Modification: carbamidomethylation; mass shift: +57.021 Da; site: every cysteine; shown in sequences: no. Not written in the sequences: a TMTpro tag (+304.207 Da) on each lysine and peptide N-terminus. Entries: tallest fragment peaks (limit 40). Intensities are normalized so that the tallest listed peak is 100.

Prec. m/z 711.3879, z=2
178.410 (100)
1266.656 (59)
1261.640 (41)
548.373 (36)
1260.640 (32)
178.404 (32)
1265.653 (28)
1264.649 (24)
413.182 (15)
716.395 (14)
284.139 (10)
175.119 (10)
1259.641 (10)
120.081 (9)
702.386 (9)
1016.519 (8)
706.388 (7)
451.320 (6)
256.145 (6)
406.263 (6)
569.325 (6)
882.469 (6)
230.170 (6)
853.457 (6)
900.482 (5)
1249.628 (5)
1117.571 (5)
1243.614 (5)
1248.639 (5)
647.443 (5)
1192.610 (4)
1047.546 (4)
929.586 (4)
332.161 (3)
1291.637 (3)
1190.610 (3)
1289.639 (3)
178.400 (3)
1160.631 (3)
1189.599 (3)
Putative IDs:
#1 TYFPSFLSR: confident
Modified residues: only the fixed ones | Molecular formula: C62[13C]7H101N13[15N]2O17 | Precursor mass error: -4.4 ppm | Intensity explained: 17% | Backbone bonds with an ion: 7 of 8 | Protein match: Transmembrane protein 214 (TMEM214, Q6NUQ4) | Protein's organism: Homo sapiens | Termini: one end was not made by the enzyme
Peak labels: 175.119 y1, 706.388 y6, 853.457 y7, 1016.519 y8, 406.263 b1, 569.325 b2, 716.395 b3, 900.482 b5, 1047.546 b6, 1160.631 b7, 882.469 b5-H2O, 702.386 prec-H2O^2, 120.081 imm(F)

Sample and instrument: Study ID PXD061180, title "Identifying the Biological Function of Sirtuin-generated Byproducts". This one is from Homo sapiens. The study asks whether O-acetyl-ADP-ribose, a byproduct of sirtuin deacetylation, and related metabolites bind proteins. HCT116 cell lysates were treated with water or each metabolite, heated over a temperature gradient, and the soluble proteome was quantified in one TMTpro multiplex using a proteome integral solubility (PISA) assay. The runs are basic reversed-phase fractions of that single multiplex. Conditions of this sample: strain: HCT116; material: cell lysate; extract: soluble fraction after 48-58 °C heat gradient; multiplexed treatments: water control, O-acetyl-ADP-ribose, ADP-ribose, nicotinamide, NAD, AMP (1 mM each). Cleaved with trypsin. Tandem mass spectra were obtained on Orbitrap Fusion Lumos by means of HCD fragmentation.